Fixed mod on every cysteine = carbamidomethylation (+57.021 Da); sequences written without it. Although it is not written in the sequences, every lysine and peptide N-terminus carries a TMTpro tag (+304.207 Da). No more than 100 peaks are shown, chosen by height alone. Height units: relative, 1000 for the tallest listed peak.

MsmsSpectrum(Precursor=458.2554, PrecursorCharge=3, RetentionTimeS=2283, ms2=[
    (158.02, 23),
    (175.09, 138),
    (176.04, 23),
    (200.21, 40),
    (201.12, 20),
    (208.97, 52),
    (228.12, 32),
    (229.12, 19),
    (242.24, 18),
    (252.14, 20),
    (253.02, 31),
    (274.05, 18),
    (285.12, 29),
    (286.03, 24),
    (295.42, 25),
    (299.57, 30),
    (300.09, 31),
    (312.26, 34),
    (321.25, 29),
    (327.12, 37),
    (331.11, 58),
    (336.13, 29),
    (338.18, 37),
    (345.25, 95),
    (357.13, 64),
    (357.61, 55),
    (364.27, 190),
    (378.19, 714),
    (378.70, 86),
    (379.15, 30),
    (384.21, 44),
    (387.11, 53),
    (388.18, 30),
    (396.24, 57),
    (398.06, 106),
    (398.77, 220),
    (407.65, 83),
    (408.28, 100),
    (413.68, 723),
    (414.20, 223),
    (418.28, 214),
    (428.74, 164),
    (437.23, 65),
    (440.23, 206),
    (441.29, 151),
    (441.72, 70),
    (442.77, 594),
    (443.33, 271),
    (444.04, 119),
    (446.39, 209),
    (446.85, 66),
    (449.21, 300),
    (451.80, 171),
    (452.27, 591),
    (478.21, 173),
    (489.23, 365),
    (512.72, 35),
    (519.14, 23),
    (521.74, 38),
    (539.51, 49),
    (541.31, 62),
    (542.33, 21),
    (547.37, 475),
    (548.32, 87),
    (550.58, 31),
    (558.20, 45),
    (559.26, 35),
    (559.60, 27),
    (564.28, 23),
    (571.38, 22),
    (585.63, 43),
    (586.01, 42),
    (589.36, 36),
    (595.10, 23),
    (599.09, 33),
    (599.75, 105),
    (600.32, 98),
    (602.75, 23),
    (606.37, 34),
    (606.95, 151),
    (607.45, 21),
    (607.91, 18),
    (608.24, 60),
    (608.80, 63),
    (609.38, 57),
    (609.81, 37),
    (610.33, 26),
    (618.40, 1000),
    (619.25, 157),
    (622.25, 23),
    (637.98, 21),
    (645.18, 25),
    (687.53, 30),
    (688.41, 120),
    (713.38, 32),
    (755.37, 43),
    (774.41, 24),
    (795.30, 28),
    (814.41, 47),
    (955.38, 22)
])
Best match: LEAHEASGVR
Match confidence: 0.99
Modified residues: only the fixed ones | Elemental formula: C52[13C]7H98N16[15N]2O19 | Theoretical neutral mass: 1371.7431 Da | Share of listed intensity explained: 48% | Cleavages seen: 5 of 9 | Protein match: histidine kinase (KY5_1134c, A0A291Q3G5) | Position in protein: 349-358 | Measured neutral mass: 1371.744 Da
Fragment assignments: 175.09 y(1)+, 489.23 y(5)+, 378.19 y(7)++, 413.68 y(8)++, 955.38 y(9)+, 547.37 b(2)+, 442.77 b(5)++, 599.75 b(9)++, 418.28 y(4)+ or b(1)+, 478.21 y(9)++ or b(6)++, 618.40 b(3)+ or y(6)+, 452.27 p-H2O+++, 548.32 b(2)+ isotope

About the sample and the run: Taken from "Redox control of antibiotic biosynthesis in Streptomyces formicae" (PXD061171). Biological source: Streptomyces formicae. The proteins underwent trypsin digestion. Peptides were fragmented with CID and the spectra were recorded on Orbitrap Eclipse. The fragment scans are low resolution (about ±0.5 m/z).